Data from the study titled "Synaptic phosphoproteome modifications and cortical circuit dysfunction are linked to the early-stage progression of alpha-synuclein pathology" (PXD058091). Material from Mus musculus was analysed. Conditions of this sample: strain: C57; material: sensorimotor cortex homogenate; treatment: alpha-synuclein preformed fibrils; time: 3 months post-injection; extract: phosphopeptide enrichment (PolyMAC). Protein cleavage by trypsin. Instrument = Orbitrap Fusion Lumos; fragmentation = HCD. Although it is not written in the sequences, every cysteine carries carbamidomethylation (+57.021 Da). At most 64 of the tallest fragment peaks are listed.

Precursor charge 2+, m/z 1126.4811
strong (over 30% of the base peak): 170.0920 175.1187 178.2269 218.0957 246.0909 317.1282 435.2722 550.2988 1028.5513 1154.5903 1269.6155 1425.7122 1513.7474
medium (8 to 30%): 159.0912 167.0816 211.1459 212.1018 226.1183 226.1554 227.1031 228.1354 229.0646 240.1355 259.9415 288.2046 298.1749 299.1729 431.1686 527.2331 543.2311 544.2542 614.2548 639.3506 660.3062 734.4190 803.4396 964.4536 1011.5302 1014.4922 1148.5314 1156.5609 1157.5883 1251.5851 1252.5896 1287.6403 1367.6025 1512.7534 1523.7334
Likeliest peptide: NMANLSGVNGS(ph)PQS(ph)ALDFIR at M+1 85%; else NMANLS(ph)GVNGSPQS(ph)ALDFIR at M+1 10%
Positional isomers that this scan does not fully resolve.
PTMs: phosphorylation on S11 and phosphorylation on S14; Theoretical neutral mass: 2249.9541 Da; Explained intensity: 51%; Source protein: Glutamate receptor ionotropic, NMDA 2B (Grin2b, Q01097); Protein's organism: Mus musculus; Neutral mass: 2250.948 Da (M+1 peak)
Fragment ions under the best match:
y1: 175.1187
y2: 288.2046
y3: 435.2722
y4: 550.2988
y6: 734.4190
b2: 246.0909
b3: 317.1282
b4: 431.1686
b5: 544.2542
y7-H3PO4: 803.4396
y9-H3PO4: 1028.5513
b2-NH3: 229.0646
b5-NH3: 527.2331
b6-NH3: 614.2548
a2: 218.0957
internal PQ: 226.1183
internal NL: 228.1354
internal ANL: 299.1729